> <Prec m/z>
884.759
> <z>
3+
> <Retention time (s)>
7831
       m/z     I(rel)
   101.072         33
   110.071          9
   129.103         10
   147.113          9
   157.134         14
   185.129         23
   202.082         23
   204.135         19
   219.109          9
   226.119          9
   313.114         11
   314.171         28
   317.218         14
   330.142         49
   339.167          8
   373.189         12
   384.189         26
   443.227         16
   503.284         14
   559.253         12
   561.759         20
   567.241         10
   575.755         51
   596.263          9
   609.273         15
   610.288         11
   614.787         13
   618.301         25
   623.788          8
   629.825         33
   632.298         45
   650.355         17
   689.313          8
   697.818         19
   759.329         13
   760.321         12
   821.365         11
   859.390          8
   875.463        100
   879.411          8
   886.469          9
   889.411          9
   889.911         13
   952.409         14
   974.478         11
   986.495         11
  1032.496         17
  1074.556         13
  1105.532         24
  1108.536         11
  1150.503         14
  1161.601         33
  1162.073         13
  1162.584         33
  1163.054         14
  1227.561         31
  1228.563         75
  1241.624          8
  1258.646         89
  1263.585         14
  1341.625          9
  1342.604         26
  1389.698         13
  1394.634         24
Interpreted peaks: {"147.113": "y1 +K", "204.135": "y2 +G", "317.218": "y3 +L", "503.284": "y5 +GE", "650.355": "y6 +F", "875.463": "y8 +PQ", "1074.556": "y10 +AQ", "1161.601": "y11 +S", "1258.646": "y12 +P", "629.825": "y12++", "1389.698": "y13 +M", "974.478": "y19++", "1105.532": "y21++ +FN(+0.98)", "1162.073": "y22++ +L", "202.082": "b2 +SN", "330.142": "b3 +Q", "443.227": "b4 +L", "1150.503": "b11", "575.755": "b11++", "1263.585": "b12 +L", "632.298": "b12++", "1394.634": "b13 +M", "697.818": "b13++", "889.411": "b17++", "129.103": "y1-H2O", "986.495": "y9-NH3", "1241.624": "y12-NH3", "313.114": "b3-NH3", "567.241": "b11-NH3++", "623.788": "b12-NH3++", "689.313": "b13-NH3++", "226.119": "int. QP", "373.189": "int. PQF", "384.189": "int. PSAQ", "559.253": "int. PQFGE", "101.072": "Q immonium", "110.071": "H immonium", "889.911": "b17++ isotope", "1162.584": "y22++ isotope"}
Best match: SNQLFN(+0.98)GHGGHLMPSAQPQFGELGK
Estimated confidence: probable, 95%
Molecular formula: C116H174N34O36S; Matched intensity: 67%; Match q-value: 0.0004; Observed mass: 2651.255 Da; Residues the ladder does not order: S1-N2, F5-N6, G7-H11, A16-Q17, P18-Q19, G21-E22

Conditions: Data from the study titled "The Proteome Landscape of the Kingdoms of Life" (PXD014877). Experimental condition: organism: Gallus gallus; fraction: high-pH fraction 7. Proteolytic enzyme: trypsin. Acquisition details: instrument Q Exactive, fragmentation HCD.